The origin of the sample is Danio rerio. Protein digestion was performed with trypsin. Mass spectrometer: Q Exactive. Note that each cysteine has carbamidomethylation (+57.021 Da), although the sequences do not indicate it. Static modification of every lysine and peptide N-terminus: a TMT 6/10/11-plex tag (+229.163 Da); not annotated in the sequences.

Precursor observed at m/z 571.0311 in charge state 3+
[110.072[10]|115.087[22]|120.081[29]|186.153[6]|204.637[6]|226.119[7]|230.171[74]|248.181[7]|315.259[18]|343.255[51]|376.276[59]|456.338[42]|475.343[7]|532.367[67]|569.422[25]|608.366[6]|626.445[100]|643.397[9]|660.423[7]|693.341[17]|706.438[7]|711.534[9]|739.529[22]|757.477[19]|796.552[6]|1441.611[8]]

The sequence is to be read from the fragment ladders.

Precursor (3+) at m/z 571.0311: neutral mass 1710.071 Da.

y series, C-terminal end first, starting from the mass of water plus a proton (19.018):
y1 376.276: +357.258 = K(+229.16)
y2 475.343: +99.067 = V
y3 532.367: +57.024 = G
y4 660.423: +128.056 = Q
y5 757.477: +97.054 = P
Remaining mass between the last y ion and MH+: 953.60 = a gap, not read here

b series (read from the N-terminus; start 1.007, a proton):
b1 343.255: +342.248 = L/I with the terminal +229.16
b2 456.338: +113.083 = L/I
b3 569.422: +113.084 = L/I
b4 626.445: +57.023 = G
b5 739.529: +113.084 = L/I

Joining the ladders at b 739.529 and y 757.477: 215.08 = perhaps N + T, or Q + S (order unknown)

Reading, N- to C-terminus: LLLGL{215.08}PQGVK (unresolved stretches are given as masses). Read L as L or I.

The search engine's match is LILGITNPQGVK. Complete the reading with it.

215.08 = TN (calculated 215.091)
The peptide's calculated mass is 1710.081 Da.

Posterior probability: 99%
Ions assigned: 226.119: int PQ, 230.171: cleaved tag, 315.259: a1, 343.255: b1, 376.276: y1, 456.338: b2, 475.343: y2, 532.367: y3, 569.422: b3, 626.445: b4, 643.397: y4-NH3, 660.423: y4, 711.534: a5, 739.529: b5, 757.477: y5